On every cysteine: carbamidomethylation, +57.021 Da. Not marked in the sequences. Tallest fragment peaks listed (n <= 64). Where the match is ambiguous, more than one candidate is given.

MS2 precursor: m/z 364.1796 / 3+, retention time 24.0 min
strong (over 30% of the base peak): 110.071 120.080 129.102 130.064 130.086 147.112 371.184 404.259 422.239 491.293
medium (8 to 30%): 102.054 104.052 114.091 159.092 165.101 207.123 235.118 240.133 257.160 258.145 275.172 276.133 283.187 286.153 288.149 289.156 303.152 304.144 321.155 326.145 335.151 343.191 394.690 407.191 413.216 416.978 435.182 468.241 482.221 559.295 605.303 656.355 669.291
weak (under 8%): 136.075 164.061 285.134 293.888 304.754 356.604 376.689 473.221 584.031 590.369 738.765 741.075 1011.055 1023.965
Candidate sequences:
  RM[Oxidation]MPHFQK (low, 55%)
  RMM[Oxidation]PHFQK (low, 45%)
Neutral mass: 1089.517 Da
Peak annotations under the best match:
- y(1) +K, 147.112
- y(2) +Q, 275.172
- y(3) +F, 422.239
- y(4) +H, 559.295
- y(5) +P, 656.355
- b(2) +RM[Oxidation], 304.144
- b(3) +M, 435.182
- b(5) +PH, 669.291
- b(5)(2+), 335.151
- y(1)-H2O, 129.102
- y(1)-NH3, 130.086
- y(2)-H2O, 257.160
- y(2)-NH3, 258.145
- b(3)-CH4SO, 371.184
- b(4)-CH4SO, 468.241
- b(5)-H2O(2+), 326.145
- a(3), 407.191
- internal-PH-CO, 207.123
- internal-PH, 235.118
- internal-FQ, 276.133
- internal-HF, 285.134
- Imm-M, 104.052
- Imm-H, 110.071
- Imm-F, 120.080

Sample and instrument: Sampled organism(s): Homo sapiens. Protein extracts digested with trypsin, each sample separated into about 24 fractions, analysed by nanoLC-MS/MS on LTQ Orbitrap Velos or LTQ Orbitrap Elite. Enzymatic digestion was performed using trypsin. The method of fragmentation was HCD.